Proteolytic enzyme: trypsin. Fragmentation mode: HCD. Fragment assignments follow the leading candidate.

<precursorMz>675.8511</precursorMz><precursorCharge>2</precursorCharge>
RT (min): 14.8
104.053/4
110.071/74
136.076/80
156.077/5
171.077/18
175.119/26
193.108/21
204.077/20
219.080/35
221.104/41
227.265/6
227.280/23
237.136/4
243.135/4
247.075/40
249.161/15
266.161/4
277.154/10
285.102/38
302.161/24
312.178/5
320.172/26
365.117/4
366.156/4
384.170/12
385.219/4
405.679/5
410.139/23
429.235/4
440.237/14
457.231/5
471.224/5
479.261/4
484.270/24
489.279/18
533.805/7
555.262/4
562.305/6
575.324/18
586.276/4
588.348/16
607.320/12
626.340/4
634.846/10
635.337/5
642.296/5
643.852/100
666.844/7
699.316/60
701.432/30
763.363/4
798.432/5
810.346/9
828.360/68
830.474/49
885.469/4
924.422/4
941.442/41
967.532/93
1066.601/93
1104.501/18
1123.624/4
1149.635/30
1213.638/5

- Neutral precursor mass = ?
  Multiplying (m/z − 1.00728) by 2 gives a neutral mass of 1349.688 Da.

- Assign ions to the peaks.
  y1 at 175.119, y4 at 489.279, y5 at 588.348, y6 at 701.432, y7 at 830.474, y8 at 967.532, y8^2 at 484.270, y9 at 1066.601, y9^2 at 533.805, y10 at 1213.638, y10^2 at 607.320, b2 at 285.102, b3 at 384.170, b6 at 763.363, y3-17 at 385.219, y10-64 at 1149.635, y10-64^2 at 575.324, b2-64 at 221.104, b3-64 at 320.172, b3-18 at 366.156, b4-64 at 457.231, b5-64 at 586.276, b7-64 at 798.432, precursor-64^2 at 643.852, precursor-18^2 at 666.844, internal ELVS at 429.235, internal VHEL at 479.261, immonium M at 104.053, immonium H at 110.071

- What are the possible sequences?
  {"HM[Oxidation]VHELVSNLR": 0.99}

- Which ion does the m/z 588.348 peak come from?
  Ion: y5. m/z: 588.348. Corresponds to the last 5 residues (VSNLR), charge 1+.

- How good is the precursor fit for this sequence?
  Calculated m/z 675.8510 implies an error of +0.2 ppm.

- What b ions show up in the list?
  b2, b3 and b6.

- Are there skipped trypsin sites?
  Zero missed sites.